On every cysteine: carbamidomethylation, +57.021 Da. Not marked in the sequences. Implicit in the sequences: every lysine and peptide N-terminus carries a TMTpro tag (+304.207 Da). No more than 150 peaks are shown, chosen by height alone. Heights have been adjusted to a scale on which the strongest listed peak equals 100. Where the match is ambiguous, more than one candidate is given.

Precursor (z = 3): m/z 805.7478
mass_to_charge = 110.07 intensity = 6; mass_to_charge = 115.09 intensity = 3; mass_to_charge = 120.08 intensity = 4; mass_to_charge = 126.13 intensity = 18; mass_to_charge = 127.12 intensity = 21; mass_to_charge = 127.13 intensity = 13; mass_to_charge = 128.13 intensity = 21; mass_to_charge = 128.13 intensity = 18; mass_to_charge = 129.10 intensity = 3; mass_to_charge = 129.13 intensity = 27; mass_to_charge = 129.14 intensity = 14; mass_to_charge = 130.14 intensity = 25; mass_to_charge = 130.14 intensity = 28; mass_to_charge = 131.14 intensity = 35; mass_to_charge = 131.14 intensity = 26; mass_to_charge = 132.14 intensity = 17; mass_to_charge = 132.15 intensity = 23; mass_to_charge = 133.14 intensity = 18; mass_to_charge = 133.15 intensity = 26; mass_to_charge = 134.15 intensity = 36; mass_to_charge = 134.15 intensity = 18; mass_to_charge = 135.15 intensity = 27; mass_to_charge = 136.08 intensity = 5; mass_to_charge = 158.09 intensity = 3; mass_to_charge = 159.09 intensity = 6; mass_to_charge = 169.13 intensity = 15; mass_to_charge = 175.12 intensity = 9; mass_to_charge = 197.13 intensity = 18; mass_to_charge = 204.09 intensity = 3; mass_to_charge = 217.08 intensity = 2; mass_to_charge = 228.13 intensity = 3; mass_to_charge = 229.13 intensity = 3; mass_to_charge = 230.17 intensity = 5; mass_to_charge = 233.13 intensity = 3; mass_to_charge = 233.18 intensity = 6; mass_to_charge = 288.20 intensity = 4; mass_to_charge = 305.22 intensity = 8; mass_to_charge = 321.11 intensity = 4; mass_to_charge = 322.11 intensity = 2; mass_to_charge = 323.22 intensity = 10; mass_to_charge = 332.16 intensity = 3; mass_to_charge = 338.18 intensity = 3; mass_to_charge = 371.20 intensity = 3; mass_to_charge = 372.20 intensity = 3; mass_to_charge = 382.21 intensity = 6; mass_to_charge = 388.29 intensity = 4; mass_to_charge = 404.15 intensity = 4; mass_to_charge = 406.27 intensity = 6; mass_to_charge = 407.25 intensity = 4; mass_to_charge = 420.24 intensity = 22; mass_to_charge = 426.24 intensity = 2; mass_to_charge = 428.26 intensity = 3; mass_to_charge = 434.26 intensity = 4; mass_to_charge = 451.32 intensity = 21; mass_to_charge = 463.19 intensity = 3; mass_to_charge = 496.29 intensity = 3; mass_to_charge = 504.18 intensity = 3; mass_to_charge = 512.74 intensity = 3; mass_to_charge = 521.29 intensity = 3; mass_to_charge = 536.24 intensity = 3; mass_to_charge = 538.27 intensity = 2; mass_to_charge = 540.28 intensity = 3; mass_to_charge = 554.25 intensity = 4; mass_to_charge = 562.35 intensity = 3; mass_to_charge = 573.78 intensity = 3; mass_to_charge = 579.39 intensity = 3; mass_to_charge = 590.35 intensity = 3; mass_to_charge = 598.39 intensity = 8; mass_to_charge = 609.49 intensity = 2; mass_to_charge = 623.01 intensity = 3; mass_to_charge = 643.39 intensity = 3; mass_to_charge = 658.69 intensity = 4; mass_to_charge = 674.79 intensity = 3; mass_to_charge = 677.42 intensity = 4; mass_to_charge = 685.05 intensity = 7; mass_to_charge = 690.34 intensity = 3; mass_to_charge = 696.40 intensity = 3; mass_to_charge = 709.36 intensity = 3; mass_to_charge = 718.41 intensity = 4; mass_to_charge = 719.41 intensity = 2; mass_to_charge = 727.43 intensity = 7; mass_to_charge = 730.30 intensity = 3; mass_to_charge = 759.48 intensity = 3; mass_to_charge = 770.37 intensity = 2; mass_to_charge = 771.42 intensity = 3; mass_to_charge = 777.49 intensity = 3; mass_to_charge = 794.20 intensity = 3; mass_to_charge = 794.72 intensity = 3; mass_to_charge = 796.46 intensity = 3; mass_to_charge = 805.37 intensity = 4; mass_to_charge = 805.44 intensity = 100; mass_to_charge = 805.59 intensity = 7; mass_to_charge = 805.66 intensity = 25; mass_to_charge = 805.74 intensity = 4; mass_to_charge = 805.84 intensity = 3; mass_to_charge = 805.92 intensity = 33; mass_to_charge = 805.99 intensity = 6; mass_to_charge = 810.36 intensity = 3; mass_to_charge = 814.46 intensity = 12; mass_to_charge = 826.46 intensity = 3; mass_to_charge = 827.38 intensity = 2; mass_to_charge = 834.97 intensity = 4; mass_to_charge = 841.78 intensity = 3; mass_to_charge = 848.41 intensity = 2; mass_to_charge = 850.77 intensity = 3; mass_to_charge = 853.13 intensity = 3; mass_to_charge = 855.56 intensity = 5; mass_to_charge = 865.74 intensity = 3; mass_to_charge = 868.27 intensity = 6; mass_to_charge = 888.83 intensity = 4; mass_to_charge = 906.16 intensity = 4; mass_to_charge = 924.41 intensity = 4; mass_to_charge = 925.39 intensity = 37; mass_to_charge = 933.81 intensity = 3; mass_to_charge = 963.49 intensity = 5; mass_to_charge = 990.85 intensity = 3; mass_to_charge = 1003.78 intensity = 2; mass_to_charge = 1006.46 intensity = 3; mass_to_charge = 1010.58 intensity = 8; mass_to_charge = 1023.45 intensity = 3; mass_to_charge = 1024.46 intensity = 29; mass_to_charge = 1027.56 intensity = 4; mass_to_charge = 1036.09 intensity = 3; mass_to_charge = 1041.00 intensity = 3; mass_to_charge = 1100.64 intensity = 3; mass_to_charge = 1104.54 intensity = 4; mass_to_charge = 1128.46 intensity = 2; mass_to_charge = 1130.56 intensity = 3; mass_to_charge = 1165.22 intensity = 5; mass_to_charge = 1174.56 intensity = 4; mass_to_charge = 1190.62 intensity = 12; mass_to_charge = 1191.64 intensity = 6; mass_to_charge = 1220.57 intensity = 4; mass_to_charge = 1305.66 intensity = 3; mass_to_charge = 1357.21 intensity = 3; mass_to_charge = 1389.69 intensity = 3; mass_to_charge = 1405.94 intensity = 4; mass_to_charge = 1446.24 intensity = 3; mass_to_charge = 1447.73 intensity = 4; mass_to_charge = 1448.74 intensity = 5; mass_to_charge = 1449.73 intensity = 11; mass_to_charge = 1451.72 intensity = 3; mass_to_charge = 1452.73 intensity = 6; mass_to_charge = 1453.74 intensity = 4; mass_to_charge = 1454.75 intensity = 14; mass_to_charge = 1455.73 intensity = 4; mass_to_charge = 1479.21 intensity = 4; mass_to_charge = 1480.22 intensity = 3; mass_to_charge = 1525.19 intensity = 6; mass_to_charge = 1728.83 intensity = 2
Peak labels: y1+ at 451.32, y2+ at 598.39, y3+ at 727.43, y4+ at 814.46, y6+ at 1010.58, y10++ at 696.40, b1+ at 434.26, b2+ at 521.29, b4+ at 810.36, b5+ at 925.39, b6+ at 1024.46, b8+ at 1220.57, y4-H2O+ at 796.46, a1+ at 406.27, int. PVAN at 382.21, immonium F at 120.08, cleaved tag at 305.22, tag reporter at 126.13, tag reporter at 127.12, tag reporter at 127.13, tag reporter at 128.13, tag reporter at 128.13, tag reporter at 129.13, tag reporter at 129.14, tag reporter at 130.14, tag reporter at 130.14, tag reporter at 131.14, tag reporter at 131.14, tag reporter at 132.14, tag reporter at 132.15, tag reporter at 133.14, tag reporter at 133.15, tag reporter at 134.15, tag reporter at 134.15, tag reporter at 135.15
First choice: ESCEDVPVANPVSEFK, probability 99%
Modified residues: only the fixed ones
Formula: C93[13C]14H169N21[15N]4O35S
Error: -2.9 ppm
Explained intensity: 47%
Bond coverage: 11 of 15
Protein: Serine/threonine-protein kinase Nek4 (NEK4, P51957)
Neutral mass: 2414.222 Da

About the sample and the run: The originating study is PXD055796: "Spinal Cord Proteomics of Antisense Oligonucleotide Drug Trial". Organism of origin: Homo sapiens. Cleavage enzyme: trypsin. These are HCD spectra acquired on Orbitrap Astral.